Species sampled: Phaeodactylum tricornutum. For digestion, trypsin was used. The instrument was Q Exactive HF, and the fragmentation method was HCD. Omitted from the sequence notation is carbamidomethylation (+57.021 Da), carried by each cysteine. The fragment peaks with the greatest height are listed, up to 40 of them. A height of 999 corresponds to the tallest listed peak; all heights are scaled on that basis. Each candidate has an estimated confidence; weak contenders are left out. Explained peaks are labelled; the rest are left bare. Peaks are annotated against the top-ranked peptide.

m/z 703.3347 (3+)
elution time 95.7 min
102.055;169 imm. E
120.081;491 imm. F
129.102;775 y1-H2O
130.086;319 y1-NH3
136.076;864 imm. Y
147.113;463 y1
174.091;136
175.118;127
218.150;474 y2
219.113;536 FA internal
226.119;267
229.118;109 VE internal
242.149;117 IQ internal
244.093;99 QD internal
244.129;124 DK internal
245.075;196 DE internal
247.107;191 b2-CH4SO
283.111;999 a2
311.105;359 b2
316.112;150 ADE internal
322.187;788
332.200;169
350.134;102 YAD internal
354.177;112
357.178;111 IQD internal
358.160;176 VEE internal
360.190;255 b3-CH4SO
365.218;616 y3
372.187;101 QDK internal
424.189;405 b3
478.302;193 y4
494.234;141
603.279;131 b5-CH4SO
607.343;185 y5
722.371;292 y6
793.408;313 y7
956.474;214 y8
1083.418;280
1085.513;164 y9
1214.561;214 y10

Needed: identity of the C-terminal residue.
K (lysine).

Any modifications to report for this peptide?
Yes, the peptide bears oxidation on M1.

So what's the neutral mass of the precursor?
(m/z − 1.00728) × 3 = 2106.982 Da.

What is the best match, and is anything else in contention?
* M[+15.9949]YIQDKVEEYADEIFAK 0.99

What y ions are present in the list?
y1, y2, y3, y4, y5, y6, y7, y8, y9 and y10.